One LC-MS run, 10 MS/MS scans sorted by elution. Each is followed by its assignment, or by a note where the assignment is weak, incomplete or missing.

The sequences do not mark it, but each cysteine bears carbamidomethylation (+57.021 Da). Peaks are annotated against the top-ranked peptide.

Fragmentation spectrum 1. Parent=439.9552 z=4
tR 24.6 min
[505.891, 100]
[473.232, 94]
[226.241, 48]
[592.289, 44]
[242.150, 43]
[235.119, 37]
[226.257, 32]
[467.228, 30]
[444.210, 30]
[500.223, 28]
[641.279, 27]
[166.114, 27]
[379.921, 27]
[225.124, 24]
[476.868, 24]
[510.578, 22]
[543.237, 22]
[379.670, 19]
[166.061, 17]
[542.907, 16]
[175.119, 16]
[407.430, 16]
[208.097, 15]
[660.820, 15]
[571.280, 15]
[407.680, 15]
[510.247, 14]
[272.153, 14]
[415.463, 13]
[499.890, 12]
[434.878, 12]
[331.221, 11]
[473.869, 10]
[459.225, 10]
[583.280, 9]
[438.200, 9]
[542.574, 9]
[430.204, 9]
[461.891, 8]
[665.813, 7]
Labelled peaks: y1 +R (175.119) | y2 +R (331.221) | y2²⁺ (166.114) | y4²⁺ +PD (272.153) | y10²⁺ (641.279) | y12³⁺ +PH (505.891) | y12⁴⁺ (379.670) | b2 +LQ (242.150) | y10-H3PO4²⁺ (592.289) | y11-H3PO4²⁺ (660.820) | b2-NH3 (225.124) | precursor-H3PO4⁴⁺ (415.463) | y12⁴⁺ 13C (379.921)
Peptide: LQPHGGWDRS[Phospho]PDRR
Match confidence: probable
Competing matches: none
Monoisotopic mass: 1755.7955 Da | Backbone bonds with an ion: 5 of 13 | Measured neutral mass: 1755.792 Da

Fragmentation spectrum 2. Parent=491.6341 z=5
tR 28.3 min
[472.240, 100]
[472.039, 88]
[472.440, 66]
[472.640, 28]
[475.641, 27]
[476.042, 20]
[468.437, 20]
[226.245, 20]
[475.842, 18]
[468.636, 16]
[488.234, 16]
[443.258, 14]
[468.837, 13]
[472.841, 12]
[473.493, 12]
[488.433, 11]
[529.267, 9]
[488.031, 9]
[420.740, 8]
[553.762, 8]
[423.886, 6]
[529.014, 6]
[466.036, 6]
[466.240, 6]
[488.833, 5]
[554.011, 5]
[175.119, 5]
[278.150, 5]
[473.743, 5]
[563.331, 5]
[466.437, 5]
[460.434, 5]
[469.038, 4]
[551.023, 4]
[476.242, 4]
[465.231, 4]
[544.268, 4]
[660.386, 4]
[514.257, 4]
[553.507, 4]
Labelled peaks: y1 +R (175.119) | b8²⁺ (465.231) | b11³⁺ +PSR (423.886) | y10-H3PO4²⁺ (544.268) | precursor-H3PO4⁵⁺ (472.039) | precursor-H2O⁵⁺ (488.031) | precursor-NH3⁵⁺ (488.234) | precursor-H3PO4⁵⁺ 13C (472.240) | precursor-H3PO4⁵⁺ 13C2 (472.440) | precursor-H3PO4⁵⁺ 13C3 (472.640) | precursor-NH3⁵⁺ 13C (488.433)
Peptide: SRPGPYDRPSRPGGRPSS[Phospho]YER
Match confidence: unlikely
Competing matches: SRPGPYDRPSRPGGRPS[Phospho]SYER (unlikely)
Measured neutral mass: 2453.134 Da

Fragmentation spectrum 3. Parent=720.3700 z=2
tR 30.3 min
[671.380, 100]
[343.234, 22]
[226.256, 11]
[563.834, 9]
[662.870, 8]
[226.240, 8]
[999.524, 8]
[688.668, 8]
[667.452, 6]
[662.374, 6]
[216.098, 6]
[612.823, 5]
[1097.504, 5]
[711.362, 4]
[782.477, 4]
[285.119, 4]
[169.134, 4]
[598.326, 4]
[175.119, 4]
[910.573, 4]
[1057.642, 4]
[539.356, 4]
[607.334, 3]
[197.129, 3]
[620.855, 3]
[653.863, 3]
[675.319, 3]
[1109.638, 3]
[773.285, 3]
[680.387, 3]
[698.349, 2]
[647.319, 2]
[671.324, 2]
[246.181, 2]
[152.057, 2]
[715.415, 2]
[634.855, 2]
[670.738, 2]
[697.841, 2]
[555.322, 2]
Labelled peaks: y2 +VK (246.181) | y3 +P (343.234) | y5 +PV (539.356) | y6 +K (667.452) | y7 +D (782.477) | y8 +K (910.573) | y9 +F (1057.642) | y10²⁺ +S[Phospho] (612.823) | b2 +TN (216.098) | b6 (773.285) | b9 +KPV (1097.504) | b11²⁺ +PV (647.319) | y10-H3PO4²⁺ (563.834) | y11-H3PO4²⁺ (620.855) | b3-H3PO4 (285.119) | b9-H3PO4 (999.524) | b11-H3PO4²⁺ (598.326) | precursor-H3PO4²⁺ (671.380) | precursor-H2O²⁺ (711.362) | int(PV-CO) (169.134) | int(PV) (197.129)
Peptide: TNS[Phospho]FKDKPVPVK
Match confidence: confident
Competing matches: none
Monoisotopic mass: 1438.7221 Da | Backbone bonds with an ion: 9 of 11 | Measured neutral mass: 1438.725 Da

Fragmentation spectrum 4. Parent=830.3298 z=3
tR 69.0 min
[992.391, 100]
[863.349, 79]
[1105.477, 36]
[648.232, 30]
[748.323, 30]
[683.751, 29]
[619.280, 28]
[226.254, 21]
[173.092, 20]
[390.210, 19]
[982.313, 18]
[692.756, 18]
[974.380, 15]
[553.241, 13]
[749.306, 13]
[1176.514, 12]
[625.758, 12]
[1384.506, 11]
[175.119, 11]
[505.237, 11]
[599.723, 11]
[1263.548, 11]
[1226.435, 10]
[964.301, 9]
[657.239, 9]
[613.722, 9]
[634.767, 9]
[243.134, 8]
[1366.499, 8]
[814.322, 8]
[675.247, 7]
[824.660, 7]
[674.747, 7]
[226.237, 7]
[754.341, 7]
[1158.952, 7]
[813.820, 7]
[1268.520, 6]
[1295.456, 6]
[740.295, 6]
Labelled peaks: y1 +R (175.119) | y3 +SQ (390.210) | y4 +D (505.237) | y5 +N (619.280) | y6 +E (748.323) | y7 +D (863.349) | y8 +E (992.391) | y9 +L (1105.477) | y9²⁺ (553.241) | y10 +A (1176.514) | y11 +S (1263.548) | y13²⁺ +PF (754.341) | y20²⁺ (1158.952) | b2 +TA (173.092) | b9 (982.313) | b11 +PF (1226.435) | b11²⁺ (613.722) | b12²⁺ +S (657.239) | b13 +A (1384.506) | b13²⁺ (692.756) | b14²⁺ +L (749.306) | b15²⁺ +E (813.820) | y8-H2O (974.380) | b9-H2O (964.301) | b12-H2O (1295.456) | b12-H2O²⁺ (648.232) | b13-H2O (1366.499) | b13-H2O²⁺ (683.751) | b14-H2O²⁺ (740.295) | precursor-NH3³⁺ (824.660) | int(LE) (243.134) | b15²⁺ 13C (814.322)
Peptide: TASSS[Phospho]DHESPFSALEDENDSQR
Match confidence: unlikely
Competing matches: TASS[Phospho]SDHESPFSALEDENDSQR (unlikely); TAS[Phospho]SSDHESPFSALEDENDSQR (unlikely); TASSSDHES[Phospho]PFSALEDENDSQR (unlikely)
Measured neutral mass: 2487.968 Da

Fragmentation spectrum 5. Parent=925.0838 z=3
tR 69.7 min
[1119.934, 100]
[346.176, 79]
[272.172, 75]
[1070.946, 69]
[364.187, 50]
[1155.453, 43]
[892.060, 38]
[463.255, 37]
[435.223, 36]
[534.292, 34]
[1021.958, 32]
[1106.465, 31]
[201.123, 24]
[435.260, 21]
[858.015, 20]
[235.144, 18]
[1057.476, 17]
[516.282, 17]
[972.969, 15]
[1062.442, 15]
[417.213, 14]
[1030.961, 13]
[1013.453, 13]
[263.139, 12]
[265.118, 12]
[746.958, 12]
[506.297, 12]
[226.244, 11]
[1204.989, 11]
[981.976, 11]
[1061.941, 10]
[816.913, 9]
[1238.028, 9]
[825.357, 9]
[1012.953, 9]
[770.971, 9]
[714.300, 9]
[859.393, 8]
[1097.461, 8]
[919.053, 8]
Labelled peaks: -
Peptide: TSVSEPSTGSGAPSSTSNTNLANT[Phospho]LANK
Match confidence: unlikely
Competing matches: TSVS[Phospho]EPSTGSGAPSSTSNTNLANTLANK (unlikely); T[Phospho]SVSEPSTGSGAPSSTSNTNLANTLANK (unlikely); TS[Phospho]VSEPSTGSGAPSSTSNTNLANTLANK (unlikely)
Measured neutral mass: 2772.230 Da

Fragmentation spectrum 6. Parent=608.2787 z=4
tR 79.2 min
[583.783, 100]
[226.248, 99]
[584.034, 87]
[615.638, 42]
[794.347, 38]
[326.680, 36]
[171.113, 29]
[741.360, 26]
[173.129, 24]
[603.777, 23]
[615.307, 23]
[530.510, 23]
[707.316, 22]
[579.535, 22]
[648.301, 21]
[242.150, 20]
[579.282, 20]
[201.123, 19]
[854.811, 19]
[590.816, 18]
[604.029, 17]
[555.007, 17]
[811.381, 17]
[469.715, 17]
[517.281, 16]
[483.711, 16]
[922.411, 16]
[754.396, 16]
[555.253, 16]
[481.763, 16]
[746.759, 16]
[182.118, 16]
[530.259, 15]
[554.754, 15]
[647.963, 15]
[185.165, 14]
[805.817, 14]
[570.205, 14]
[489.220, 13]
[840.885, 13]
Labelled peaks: y6²⁺ (326.680) | y18³⁺ (647.963) | y20⁴⁺ +HH (554.754) | b4 (489.220) | b9²⁺ (483.711) | y10-H3PO4²⁺ (481.763) | y11-H3PO4²⁺ (517.281) | y12-H3PO4²⁺ (590.816) | b16-H3PO4²⁺ (840.885) | precursor-H3PO4⁴⁺ (583.783) | precursor-H2O⁴⁺ (603.777) | precursor-NH3⁴⁺ (604.029) | y20⁴⁺ 13C (555.007) | y20⁴⁺ 13C2 (555.253) | precursor-H3PO4⁴⁺ 13C (584.034) | y18³⁺ 13C (648.301)
Peptide: VDHHPGEGHWFAAGLS[Phospho]PHVSGR
Match confidence: probable
Competing matches: none
Monoisotopic mass: 2429.0815 Da | Backbone bonds with an ion: 4 of 21 | Measured neutral mass: 2429.086 Da
Probable co-eluting peptide: GLASVGLTSLQSGM[Oxidation]DNVR [z=3] - b2 (171.113) | b3 (242.150) | y6 (707.316) | y7 (794.347) | y8 (922.411)

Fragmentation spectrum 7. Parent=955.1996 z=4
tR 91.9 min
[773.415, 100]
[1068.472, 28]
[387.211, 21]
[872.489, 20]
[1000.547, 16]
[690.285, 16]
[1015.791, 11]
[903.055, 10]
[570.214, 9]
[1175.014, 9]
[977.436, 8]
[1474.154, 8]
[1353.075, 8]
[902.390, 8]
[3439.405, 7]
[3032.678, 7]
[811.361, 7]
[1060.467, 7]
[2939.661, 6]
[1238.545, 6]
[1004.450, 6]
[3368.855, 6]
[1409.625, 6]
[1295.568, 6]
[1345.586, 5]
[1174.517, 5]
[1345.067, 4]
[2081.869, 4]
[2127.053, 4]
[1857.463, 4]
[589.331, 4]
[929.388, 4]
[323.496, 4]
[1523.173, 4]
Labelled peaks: y5 (589.331) | y7 +PS (773.415) | y7²⁺ (387.211) | y8 +V (872.489) | y9 +Q (1000.547) | b6 (690.285) | b19²⁺ (1004.450) | b20²⁺ +Q (1068.472) | b22²⁺ +PD (1174.517) | b23²⁺ +Q (1238.545) | b24²⁺ +N (1295.568) | b25²⁺ +D (1353.075) | b26²⁺ +L (1409.625) | b28²⁺ +QV (1523.173) | int(PDQND) (570.214) | b22²⁺ 13C (1175.014)
Peptide: LPST[Phospho]PNPPSSTPANDSHLNQPDQNDLQVPSDLVSR
Match confidence: possible
Competing matches: LPS[Phospho]TPNPPSSTPANDSHLNQPDQNDLQVPSDLVSR (unlikely)
Measured neutral mass: 3816.769 Da

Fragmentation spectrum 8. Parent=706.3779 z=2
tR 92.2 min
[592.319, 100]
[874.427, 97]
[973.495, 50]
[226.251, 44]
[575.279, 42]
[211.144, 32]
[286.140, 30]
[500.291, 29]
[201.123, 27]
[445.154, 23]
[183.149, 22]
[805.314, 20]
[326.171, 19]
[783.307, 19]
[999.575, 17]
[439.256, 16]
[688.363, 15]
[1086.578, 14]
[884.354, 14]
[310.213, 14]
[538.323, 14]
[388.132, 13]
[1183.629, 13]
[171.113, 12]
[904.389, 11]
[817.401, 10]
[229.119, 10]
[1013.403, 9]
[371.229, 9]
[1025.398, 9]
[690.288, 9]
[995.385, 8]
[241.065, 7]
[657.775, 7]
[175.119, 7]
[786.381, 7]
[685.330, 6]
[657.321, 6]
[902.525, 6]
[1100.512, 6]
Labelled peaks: y1 +R (175.119) | y5 (575.279) | y6 +I (688.363) | y7 +E (817.401) | y8 +G (874.427) | y9 +V (973.495) | y10 +L (1086.578) | y11 +P (1183.629) | y11²⁺ (592.319) | b2 +DL (229.119) | b3 +P (326.171) | b4 +L (439.256) | b5 +V (538.323) | a2 (201.123) | int(LP-CO) (183.149) | int(LP) (211.144) | int(VGE) (286.140) | int(PLV) (310.213)
Peptide: DLPLVGEIPSSER
Match confidence: confident
Competing matches: none
Monoisotopic mass: 1410.7355 Da | Backbone bonds with an ion: 8 of 12 | Measured neutral mass: 1410.741 Da

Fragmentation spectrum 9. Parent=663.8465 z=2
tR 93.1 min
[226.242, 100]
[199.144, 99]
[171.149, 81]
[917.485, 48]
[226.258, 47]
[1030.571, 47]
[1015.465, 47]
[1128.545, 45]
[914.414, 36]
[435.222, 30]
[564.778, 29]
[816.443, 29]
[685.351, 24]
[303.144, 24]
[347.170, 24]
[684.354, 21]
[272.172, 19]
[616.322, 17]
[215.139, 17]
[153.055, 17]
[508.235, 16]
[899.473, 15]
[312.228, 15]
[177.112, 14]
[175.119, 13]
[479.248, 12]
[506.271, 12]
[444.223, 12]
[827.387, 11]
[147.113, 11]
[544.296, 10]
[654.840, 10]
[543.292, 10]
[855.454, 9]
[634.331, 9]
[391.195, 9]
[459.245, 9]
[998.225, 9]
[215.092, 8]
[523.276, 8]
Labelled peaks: y1 +R (175.119) | y2 +P (272.172) | y4 +SF (506.271) | y5 +Q (634.331) | y7 +S[Phospho]L (914.414) | y8 +T (1015.465) | y8²⁺ (508.235) | y9 +L (1128.545) | y9²⁺ (564.778) | b2 +VV (199.144) | b3 +L (312.228) | y5-H2O (616.322) | y7-H3PO4 (816.443) | y8-H3PO4 (917.485) | y8-H3PO4²⁺ (459.245) | y9-H3PO4 (1030.571) | a2 (171.149) | precursor-H2O²⁺ (654.840) | int(LT) (215.139)
Peptide: VVLTS[Phospho]LQSFPR
Match confidence: likely
Competing matches: VVLTSLQS[Phospho]FPR (unlikely)
Measured neutral mass: 1325.678 Da

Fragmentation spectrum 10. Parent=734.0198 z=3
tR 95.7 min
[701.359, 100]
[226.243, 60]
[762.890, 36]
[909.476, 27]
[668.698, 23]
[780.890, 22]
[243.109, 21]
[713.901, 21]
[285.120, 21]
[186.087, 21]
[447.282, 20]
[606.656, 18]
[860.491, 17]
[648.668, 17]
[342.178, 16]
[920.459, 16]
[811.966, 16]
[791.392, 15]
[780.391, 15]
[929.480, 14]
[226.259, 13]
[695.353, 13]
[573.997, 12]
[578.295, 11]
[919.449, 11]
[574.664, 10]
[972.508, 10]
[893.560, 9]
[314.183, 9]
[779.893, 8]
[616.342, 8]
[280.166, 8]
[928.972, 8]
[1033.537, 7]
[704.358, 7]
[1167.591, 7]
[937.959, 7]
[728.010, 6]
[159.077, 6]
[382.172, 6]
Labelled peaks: y8 (893.560) | y8²⁺ (447.282) | y13²⁺ (762.890) | y16²⁺ +PPV (909.476) | b2 +AS (159.077) | y13-H3PO4²⁺ (713.901) | y15-H3PO4²⁺ (811.966) | y16-H3PO4²⁺ (860.491) | y18-H3PO4²⁺ (972.508) | b4-H3PO4 (285.120) | b5-H3PO4 (382.172) | b7-H3PO4 (578.295) | precursor-H3PO4³⁺ (701.359) | precursor-H2O³⁺ (728.010)
Peptide: ASGS[Phospho]PPVPVMHS[Phospho]PPRPVTVK
Match confidence: probable
Competing matches: none
Monoisotopic mass: 2199.0313 Da | Backbone bonds with an ion: 4 of 19 | Measured neutral mass: 2199.038 Da
Probable co-eluting peptide: NAGVPTVPGSDGLLQSTEEAVR [z=3] - b2 (186.087) | b3 (243.109) | b4 (342.178) | y6 (704.358) | y7 (791.392) | y8 (919.449)

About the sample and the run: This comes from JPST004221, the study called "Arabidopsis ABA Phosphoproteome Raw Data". Material from Arabidopsis thaliana was analysed. Sample conditions: strain: Col-0; genotype: wild type; material: root; treatment: abscisic acid (ABA); dose: 50 µM; time: 0 min; extract: phosphopeptide enrichment (HAMMOC). Protein digestion was performed with trypsin. MS/MS on Q Exactive, fragmentation by HCD.